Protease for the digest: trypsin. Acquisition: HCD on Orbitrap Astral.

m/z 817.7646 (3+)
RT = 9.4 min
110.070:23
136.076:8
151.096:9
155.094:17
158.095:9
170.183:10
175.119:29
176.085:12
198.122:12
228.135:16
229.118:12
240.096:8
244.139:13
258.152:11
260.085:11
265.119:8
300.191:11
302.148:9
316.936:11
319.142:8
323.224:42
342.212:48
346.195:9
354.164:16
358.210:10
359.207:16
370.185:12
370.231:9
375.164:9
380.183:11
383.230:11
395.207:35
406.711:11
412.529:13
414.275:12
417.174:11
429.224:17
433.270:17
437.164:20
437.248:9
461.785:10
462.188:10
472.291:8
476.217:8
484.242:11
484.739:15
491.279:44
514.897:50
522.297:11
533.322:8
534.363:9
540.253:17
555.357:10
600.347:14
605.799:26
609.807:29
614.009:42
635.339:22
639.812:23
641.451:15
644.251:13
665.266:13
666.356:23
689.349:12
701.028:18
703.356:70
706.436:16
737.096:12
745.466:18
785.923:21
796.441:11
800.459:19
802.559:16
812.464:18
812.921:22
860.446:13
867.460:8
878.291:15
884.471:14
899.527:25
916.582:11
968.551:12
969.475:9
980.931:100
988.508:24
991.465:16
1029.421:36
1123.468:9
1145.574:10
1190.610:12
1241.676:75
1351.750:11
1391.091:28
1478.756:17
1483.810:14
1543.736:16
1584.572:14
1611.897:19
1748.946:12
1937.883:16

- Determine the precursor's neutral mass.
  M = (m/z − 1.00728) × 3 = 2450.272 Da.

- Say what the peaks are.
  1241.676: y11+, 703.356: b4+, 491.279: b2+, 175.119: y1+, 605.799: b8++, 899.527: y8+, 110.070: imm. H, 800.459: y7+, 1611.897: y14+, 540.253: b7-H2O++, 359.207: y3+, 228.135: y4-NH3++, 484.739: b6++, 1483.810: y13+, 600.347: y5+, 244.139: y2-H2O+, 1748.946: y15+, 300.191: int VSL, 158.095: y1-NH3+, 472.291: y4+

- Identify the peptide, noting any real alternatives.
  [+304.2071]-DAPDHQELNLDVSLQLPSR
Confidence in the match: very high

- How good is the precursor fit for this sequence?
  The deviation from the calculated m/z of 817.7648 is -0.3 ppm.

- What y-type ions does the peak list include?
  y1, y3, y4, y5, y7, y8, y11, y13, y14 and y15.